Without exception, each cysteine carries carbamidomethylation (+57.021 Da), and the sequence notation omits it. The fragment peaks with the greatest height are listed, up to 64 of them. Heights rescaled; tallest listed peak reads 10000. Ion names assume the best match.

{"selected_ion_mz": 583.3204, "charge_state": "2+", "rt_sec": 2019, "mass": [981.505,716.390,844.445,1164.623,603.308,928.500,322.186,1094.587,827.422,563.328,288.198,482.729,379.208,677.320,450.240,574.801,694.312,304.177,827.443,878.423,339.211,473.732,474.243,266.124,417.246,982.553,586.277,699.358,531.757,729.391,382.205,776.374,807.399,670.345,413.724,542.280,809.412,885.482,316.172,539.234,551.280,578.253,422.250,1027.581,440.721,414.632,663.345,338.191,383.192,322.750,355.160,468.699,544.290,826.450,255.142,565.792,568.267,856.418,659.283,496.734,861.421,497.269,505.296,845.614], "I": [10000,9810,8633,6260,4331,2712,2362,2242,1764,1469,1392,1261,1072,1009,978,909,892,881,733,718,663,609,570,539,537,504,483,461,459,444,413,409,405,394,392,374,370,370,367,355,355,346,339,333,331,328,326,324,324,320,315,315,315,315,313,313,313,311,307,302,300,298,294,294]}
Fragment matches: {"288.198": "y2 +LR", "417.246": "y3 +E", "603.308": "y5 +GE", "716.390": "y6 +L", "844.445": "y7 +Q", "981.505": "y8 +H", "1094.587": "y9 +L", "322.186": "b3 +ALH", "450.240": "b4 +Q", "563.328": "b5 +L", "878.423": "b8 +GEE", "586.277": "y5-NH3", "699.358": "y6-NH3", "826.450": "y7-H2O", "827.422": "y7-NH3", "413.724": "y7-H2O²⁺", "304.177": "b3-H2O", "422.250": "a4", "574.801": "p-NH3²⁺", "266.124": "int(HQ)", "379.208": "int(LHQ)"}
Candidate: ALHQLGEELR, 0.99
Modified residues: none
Monoisotopic mass: 1164.6251 Da
Mass error: +1.0 ppm
Share of listed intensity explained: 65%
Bond coverage: 7 of 9
Source protein: Epiplakin 1 (EPPK1, A0A3Q1LMV9)
Taxon: Bos taurus
Measured neutral mass: 1164.626 Da
Order not fixed by the main ion series: G6-E7, L9-R10

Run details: In terms of species, the sample is from Bos taurus. Digestion: trypsin. Acquisition was done on timsTOF Pro.